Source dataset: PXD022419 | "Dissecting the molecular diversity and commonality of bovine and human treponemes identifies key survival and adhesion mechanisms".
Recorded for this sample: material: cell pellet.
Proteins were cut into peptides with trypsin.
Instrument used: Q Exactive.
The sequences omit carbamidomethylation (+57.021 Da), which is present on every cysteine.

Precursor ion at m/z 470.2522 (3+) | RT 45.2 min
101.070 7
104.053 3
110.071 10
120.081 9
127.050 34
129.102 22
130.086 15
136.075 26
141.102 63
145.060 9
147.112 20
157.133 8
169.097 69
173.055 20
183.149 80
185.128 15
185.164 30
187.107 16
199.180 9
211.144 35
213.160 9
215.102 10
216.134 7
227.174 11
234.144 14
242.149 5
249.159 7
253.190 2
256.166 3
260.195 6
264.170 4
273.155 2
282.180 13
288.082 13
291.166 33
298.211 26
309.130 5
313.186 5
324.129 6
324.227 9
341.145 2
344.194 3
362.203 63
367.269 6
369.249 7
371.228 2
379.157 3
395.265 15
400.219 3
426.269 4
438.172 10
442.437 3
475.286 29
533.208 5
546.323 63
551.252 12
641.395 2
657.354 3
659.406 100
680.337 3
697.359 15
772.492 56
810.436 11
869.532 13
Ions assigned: y1+ +K 147.11 | y2+ +I 260.20 | y6+ 697.36 | y7+ +I 810.44 | b2+ +GD 173.06 | b3+ +D 288.08 | y1-H2O+ 129.10 | y1-NH3+ 130.09 | y3-H2O+ 371.23 | y6-NH3+ 680.34 | a2+ 145.06 | Imm-H 110.07
Peptide: GDDVLVINGHEIK
Match confidence: 0.90
Modifications: none; Molecular formula: C61H101N17O21; Theoretical neutral mass: 1407.7358 Da; Precursor mass error: -0.7 ppm; Share of listed intensity explained: 13%; Measured neutral mass: 1407.735 Da; Residues the ladder does not order: G1-D2, V4-V6, N8-E11
Likely also present: APILAIAGSK, 2+, precursor 470.79. Ions: b2+ 169.10 | y2+ 234.14 | b3+ 282.18 | y3+ 291.17 | y4+ 362.20 | b4+ 395.27 | y5+ 475.29 | y6+ 546.32 | y7+ 659.41 | y8+ 772.49